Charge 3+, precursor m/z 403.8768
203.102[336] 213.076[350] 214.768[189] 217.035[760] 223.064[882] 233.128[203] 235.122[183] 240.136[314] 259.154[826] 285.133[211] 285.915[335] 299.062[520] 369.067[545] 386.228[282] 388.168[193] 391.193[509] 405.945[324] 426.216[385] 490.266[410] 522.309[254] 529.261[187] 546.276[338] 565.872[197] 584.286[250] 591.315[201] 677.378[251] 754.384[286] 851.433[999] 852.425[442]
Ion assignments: 391.193 = y3 +SER, 591.315 = y4 +K(lac), 754.384 = y5 +Y, 851.433 = y6 +P, 426.216 = y6++, 490.266 = y7++ +K, 546.276 = y8-NH3++, 203.102 = a2
Peptide call: TEKPYK(lac)SER, 0.90
PTMs: lactylation on K6
Chemical formula: C52H84N14O19
Calculated mass: 1208.6037 Da
Explained intensity: 31%
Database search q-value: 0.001
Source protein: Tetratricopeptide repeat protein 14 (TTC14, Q96N46)
Protein's organism: Homo sapiens

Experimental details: The sample was sourced from Homo sapiens. The sample: strain: HepG2; material: cells; health: hepatoblastoma; genotype: SIRT1 knockout; extract: lysine lactylation peptide enrichment (pan anti-Kla). The proteins had been digested by trypsin. Mass spectrometer Q Exactive HF, fragmentation HCD.